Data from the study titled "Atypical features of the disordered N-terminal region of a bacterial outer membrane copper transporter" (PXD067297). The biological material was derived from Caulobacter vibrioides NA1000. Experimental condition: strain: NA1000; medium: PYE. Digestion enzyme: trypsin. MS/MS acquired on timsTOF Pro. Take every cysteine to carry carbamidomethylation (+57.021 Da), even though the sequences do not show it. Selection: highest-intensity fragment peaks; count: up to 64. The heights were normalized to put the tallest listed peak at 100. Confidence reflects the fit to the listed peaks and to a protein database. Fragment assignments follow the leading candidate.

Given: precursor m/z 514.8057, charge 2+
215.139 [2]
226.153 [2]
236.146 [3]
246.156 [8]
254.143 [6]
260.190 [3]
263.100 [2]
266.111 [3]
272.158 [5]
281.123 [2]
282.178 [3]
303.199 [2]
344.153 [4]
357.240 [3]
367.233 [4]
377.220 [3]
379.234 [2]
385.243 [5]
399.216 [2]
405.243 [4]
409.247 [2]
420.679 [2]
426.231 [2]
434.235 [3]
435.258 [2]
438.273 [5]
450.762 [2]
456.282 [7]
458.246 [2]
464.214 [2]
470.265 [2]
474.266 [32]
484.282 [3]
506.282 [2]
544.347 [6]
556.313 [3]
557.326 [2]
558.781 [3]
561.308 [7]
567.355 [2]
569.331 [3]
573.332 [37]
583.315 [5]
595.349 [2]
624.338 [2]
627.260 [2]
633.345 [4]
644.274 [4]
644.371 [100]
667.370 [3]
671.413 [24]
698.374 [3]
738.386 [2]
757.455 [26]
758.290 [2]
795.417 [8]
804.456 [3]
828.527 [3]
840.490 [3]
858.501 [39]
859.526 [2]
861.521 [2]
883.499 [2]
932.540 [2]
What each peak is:
215.14	int. TL
246.16	y2
272.16	b3
344.15	y3-NH3
367.23	b4-H2O
379.23	y7^2
385.24	b4
438.27	b5-H2O
456.28	b5
474.27	y4
556.31	y5-NH3
573.33	y5
644.37	y6
757.46	y7
840.49	y8-H2O
858.50	y8
Possible peptides:
#1 AVTLAVIDAR 0.99
Monoisotopic mass: 1027.6026 Da
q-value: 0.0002
Protein: DUF4136 domain-containing protein (CCNA_03437, A0A0H3CCA5)
Species: Caulobacter vibrioides
Neutral mass: 1027.597 Da
Order not fixed by the main ion series: A1-V2, I7-D8, A9-R10